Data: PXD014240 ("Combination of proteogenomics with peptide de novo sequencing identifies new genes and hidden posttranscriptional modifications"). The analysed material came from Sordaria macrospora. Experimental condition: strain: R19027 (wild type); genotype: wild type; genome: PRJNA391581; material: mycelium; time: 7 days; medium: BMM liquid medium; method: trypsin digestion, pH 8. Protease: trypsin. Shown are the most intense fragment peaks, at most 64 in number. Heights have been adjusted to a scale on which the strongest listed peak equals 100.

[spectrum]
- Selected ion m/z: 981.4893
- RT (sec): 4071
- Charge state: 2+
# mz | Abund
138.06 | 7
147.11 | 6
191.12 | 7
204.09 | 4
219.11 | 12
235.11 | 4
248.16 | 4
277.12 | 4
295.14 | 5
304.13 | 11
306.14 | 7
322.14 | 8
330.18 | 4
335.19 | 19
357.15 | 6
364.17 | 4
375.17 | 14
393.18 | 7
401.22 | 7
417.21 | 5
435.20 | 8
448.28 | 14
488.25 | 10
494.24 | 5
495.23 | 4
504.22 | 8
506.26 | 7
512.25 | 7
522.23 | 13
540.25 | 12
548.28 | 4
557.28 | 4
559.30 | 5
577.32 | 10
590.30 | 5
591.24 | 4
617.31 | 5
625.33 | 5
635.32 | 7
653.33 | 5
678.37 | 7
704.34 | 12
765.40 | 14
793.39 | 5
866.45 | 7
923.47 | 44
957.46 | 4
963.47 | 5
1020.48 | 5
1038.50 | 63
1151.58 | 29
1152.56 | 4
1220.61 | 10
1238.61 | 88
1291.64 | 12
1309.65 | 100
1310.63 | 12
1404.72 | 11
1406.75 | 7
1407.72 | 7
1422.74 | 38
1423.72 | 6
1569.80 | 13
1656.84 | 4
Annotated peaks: 147.11 y1, 248.16 y2, 335.19 y3, 448.28 y4, 577.32 y5, 678.37 y6, 765.40 y7, 866.45 y8, 923.47 y9, 1038.50 y10, 1151.58 y11, 1238.61 y12, 1309.65 y13, 1422.74 y14, 1569.80 y15, 1656.84 y16, 219.11 b2, 306.14 b3, 393.18 b4, 540.25 b5, 653.33 b6, 1020.48 y10-H2O, 1220.61 y12-H2O, 1291.64 y13-H2O, 1404.72 y14-H2O, 375.17 b4-H2O, 522.23 b5-H2O, 635.32 b6-H2O, 793.39 b8-H2O, 191.12 a2, 512.25 a5, 625.33 a6, 235.11 int. SF, 304.13 int. SSF-H2O, 322.14 int. SSF
Best candidate: FASSFIASIDGTSTEISTK (confidence 99%)
Modified residues: none
Formula: C86H136N20O32
Monoisotopic mass: 1960.9630 Da
Error: +0.6 ppm
Cleavages seen: 17 of 18
Neutral mass: 1960.964 Da
Residues the ladder does not order: F1-A2